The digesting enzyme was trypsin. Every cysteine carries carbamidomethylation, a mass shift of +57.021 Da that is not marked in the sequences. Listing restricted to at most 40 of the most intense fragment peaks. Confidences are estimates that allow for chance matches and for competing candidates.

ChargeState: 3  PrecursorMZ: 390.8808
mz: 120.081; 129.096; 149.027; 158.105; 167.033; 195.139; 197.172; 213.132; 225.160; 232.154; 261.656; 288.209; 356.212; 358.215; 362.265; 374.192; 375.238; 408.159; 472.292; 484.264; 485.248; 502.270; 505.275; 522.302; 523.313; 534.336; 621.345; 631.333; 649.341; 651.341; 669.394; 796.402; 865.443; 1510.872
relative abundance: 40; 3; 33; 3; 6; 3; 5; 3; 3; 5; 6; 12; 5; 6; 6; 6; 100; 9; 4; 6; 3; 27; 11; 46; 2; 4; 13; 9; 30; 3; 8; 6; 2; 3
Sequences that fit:
- KIMEFFSLR | 0.99
Calculated mass: 1169.6267 Da; Precursor neutral mass: 1169.621 Da; Order not fixed by the main ion series: K1-E4, L8-R9
Fragment matches: 288.209 = y2, 375.238 = y3, 522.302 = y4, 261.656 = y4²⁺, 502.270 = b4, 649.341 = b5, 796.402 = b6, 358.215 = y3-NH3, 505.275 = y4-NH3, 225.160 = b2-NH3, 356.212 = b3-NH3, 484.264 = b4-H2O, 485.248 = b4-NH3, 631.333 = b5-H2O, 865.443 = b7-H2O, 621.345 = a5, 408.159 = int MEF, 120.081 = immonium F, 523.313 = y4 M+1